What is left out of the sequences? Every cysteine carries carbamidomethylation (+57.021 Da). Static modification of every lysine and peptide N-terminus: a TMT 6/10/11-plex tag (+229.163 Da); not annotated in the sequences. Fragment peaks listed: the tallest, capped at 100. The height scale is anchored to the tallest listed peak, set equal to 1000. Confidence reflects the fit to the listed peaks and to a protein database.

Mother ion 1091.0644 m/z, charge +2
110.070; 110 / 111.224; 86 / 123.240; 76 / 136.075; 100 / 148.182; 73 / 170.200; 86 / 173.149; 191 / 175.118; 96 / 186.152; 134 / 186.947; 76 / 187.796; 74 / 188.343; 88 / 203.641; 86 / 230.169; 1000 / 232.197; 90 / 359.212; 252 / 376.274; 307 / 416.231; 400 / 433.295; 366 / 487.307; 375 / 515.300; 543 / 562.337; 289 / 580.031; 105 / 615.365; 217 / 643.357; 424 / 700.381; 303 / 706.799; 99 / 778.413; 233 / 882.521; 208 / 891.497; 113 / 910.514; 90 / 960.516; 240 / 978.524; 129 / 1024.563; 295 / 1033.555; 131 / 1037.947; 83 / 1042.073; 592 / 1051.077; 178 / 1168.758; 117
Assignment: EGVQGPLNVS[+79.9663]LSEEGK (high)
Mods: phosphorylation on S10
Molecular formula: C85[13C]8H156N21[15N]2O34P
Monoisotopic mass: 2180.1132 Da
Share of listed intensity explained: 74%
Bond coverage: 12 of 15
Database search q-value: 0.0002
Organism: Homo sapiens
Order not fixed by the main ion series: P6-L7, V9-S10, S12-E13
Ions assigned:
intact tag 230.169
prec-98^2 1042.073
b3 515.300
b4 643.357
b2 416.231
a3 487.307
y2 433.295
y1 376.274
b5 700.381
b8 1024.563
y3 562.337
b1 359.212
y7-98 960.516
y5 778.413
a4 615.365
a7 882.521
y6 891.497
b7 910.514

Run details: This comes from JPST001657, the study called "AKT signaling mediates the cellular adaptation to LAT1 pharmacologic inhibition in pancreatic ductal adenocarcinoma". The sample originates from Homo sapiens. The study asks how pancreatic cancer cells adapt to pharmacologic inhibition of the amino acid transporter LAT1. MIA PaCa-2 cells were treated with the LAT1 inhibitor JPH203, and a second experiment combined it with the AKT inhibitor MK-2206. Each experiment is one TMT-multiplexed set: the phosphoproteomics set was enriched by IMAC and run as several fractions, and the combination set was run as two runs. The protease used was trypsin. Mass spectrometer used: Q Exactive.